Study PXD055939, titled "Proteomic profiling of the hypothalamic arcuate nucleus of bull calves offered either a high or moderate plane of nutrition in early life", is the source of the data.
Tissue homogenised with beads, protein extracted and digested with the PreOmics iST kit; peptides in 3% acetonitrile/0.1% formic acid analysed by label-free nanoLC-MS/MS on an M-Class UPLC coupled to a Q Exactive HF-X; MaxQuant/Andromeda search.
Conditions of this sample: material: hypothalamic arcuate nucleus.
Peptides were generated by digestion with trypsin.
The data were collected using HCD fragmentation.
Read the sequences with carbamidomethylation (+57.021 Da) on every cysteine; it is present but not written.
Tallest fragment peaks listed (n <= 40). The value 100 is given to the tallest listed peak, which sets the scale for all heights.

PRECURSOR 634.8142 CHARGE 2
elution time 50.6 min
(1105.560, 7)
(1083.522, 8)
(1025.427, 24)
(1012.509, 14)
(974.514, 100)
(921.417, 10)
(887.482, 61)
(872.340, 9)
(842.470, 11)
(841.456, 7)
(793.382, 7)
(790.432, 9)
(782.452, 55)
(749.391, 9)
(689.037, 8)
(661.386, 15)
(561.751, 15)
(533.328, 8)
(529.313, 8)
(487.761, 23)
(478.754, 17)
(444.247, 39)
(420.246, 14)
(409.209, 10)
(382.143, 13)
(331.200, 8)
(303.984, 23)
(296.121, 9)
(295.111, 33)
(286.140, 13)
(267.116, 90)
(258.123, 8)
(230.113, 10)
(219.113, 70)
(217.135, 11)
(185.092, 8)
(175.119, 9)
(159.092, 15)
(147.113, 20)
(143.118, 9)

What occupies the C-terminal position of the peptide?
Lysine, K.

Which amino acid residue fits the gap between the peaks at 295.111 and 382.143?
The residue matching the gap of 87.032 is serine (S), residue mass 87.032.

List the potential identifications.
YMSPEQLSSVK [very strong]

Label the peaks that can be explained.
y9 974.51, a2 267.12, y8 887.48, y8^2 444.25, b2 295.11, y9^2 487.76, y1 147.11, y9-H2O^2 478.75, y6 661.39, y4 420.25, b3 382.14, y7 790.43, y6^2 331.20, int(SP) 185.09, y5 533.33, y10 1105.56

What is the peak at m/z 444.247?
Peak at m/z 444.247, assigned y8^2: the last 8 residues (PEQLSSVK), charge 2+.

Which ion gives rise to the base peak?
The peak at m/z 974.514 belongs to y9, i.e. the last 9 residues (SPEQLSSVK), charge 1+.

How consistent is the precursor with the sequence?
Error +1.6 ppm vs. calculated m/z 634.8132.

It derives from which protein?
Interferon-induced, double-stranded RNA-activated protein kinase (EIF2AK2, F6Q5B6), residues 441 to 451 (not unique: other genes encoding it, 1).